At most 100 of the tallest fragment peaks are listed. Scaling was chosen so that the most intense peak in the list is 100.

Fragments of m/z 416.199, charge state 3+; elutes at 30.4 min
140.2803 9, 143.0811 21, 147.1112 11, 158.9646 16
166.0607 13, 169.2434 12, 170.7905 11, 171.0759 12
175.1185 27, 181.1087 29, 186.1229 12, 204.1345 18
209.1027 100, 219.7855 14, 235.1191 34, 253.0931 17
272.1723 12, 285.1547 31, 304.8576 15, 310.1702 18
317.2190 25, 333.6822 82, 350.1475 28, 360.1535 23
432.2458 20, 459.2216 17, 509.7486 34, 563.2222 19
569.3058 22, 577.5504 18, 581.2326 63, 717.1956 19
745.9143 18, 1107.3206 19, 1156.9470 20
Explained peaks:
- internal AA, 143.0811
- y1, 147.1112
- a2, 181.1087
- y2-H2O, 186.1229
- y2, 204.1345
- b2, 209.1027
- internal PH, 235.1191
- internal HD, 253.0931
- y5 2+, 285.1547
- y3, 317.2190
- y6 2+, 333.6822
- internal DPH, 350.1475
- y4, 432.2458
- b6-H2O, 563.2222
- y5, 569.3058
- b6, 581.2326
Peptide matches:
1. HAAEGDPHDIGK (almost certain)
Modifications: none | Molecular formula: C52H79N17O19 | Calculated monoisotopic mass: 1245.5738 Da | Intensity explained: 62% | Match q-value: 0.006

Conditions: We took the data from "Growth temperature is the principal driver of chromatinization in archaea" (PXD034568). Anaerobic 10-day cultures pelleted; PreOmics iST kit lysis, sonication, Trypsin/LysC digestion; 100 µg loaded. Label-free DDA on Q Exactive with nano- or micro-flow C18 LC, positive mode, HCD top-12/top-10. Recorded for this sample: organism: Methanomassiliicoccus luminyensis; strain: DSM 25720; material: cells; extract: whole cell extract; time: 10 days growth. Protein digestion was performed with trypsin. Measured on Q Exactive (HCD).